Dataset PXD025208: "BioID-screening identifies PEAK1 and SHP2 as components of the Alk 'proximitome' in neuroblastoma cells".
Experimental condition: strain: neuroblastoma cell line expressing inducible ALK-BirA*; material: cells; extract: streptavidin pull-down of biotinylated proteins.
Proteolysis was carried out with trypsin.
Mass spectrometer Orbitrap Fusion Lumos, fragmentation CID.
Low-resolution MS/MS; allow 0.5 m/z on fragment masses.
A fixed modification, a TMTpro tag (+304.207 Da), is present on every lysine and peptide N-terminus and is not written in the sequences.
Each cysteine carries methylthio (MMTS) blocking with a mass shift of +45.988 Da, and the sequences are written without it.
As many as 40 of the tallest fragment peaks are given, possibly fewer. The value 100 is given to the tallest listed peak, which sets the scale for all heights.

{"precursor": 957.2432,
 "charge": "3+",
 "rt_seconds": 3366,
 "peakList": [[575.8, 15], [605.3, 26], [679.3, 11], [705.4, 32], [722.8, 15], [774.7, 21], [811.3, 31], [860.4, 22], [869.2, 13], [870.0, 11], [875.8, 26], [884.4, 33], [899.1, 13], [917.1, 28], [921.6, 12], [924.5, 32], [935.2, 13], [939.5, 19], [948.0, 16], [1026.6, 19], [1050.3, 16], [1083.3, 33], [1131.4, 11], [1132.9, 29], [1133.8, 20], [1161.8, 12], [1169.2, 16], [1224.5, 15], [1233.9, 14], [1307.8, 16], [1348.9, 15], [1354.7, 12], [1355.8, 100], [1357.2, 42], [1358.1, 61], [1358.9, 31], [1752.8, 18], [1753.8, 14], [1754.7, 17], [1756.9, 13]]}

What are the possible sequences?
VEGDLKGPEADIKGPK (99%)

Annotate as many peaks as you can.
  575.8 y5++
  605.3 y3
  705.4 b4
  722.8 y12+++
  860.4 b11++
  917.1 b12++
  1026.6 y11++
  1083.3 y12++
  1161.8 b14++
  1169.2 y14++
  1233.9 y15++
  1307.8 b7